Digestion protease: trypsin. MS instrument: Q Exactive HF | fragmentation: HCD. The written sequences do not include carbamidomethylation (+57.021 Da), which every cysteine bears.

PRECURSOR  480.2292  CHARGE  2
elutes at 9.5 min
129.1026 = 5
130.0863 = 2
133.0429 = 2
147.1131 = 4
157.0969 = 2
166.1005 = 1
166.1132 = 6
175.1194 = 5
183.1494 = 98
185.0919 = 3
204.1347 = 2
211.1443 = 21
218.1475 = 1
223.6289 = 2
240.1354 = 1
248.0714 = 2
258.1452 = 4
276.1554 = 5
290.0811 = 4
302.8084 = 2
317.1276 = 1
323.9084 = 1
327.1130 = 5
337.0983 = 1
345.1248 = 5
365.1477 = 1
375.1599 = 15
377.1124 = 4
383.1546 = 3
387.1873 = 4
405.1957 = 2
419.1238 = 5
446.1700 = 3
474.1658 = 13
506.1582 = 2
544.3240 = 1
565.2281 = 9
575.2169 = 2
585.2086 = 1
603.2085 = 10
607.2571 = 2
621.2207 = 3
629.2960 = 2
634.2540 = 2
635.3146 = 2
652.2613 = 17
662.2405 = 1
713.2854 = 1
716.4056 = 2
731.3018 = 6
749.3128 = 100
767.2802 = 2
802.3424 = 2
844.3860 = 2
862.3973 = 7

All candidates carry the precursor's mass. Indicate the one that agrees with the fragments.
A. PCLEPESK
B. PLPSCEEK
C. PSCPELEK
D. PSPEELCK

Which one? B, PLPSCEEK. Looking at matched b and y ions, we get 2 for A, 9 for B, 5 for C and 3 for D.

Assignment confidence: confident, 99%
Ion assignments:
| m/z | ion |
|---|---|
| 129.10 | y1-H2O |
| 130.09 | y1-NH3 |
| 133.04 | imm. C(cam) |
| 147.11 | y1 |
| 157.10 | PS-CO internal |
| 183.15 | a2 |
| 185.09 | PS internal |
| 211.14 | b2 |
| 248.07 | SC internal |
| 258.15 | y2-H2O |
| 276.16 | y2 |
| 290.08 | CE internal |
| 327.11 | PSC-H2O internal |
| 345.12 | PSC internal |
| 375.16 | y6++ |
| 377.11 | SCE internal |
| 387.19 | y3-H2O |
| 405.20 | y3 |
| 419.12 | CEE internal |
| 474.17 | PSCE internal |
| 506.16 | SCEE internal |
| 565.23 | y4 |
| 603.21 | PSCEE internal |
| 634.25 | y5-H2O |
| 652.26 | y5 |
| 731.30 | y6-H2O |
| 749.31 | y6 |
| 844.39 | y7-H2O |
| 862.40 | y7 |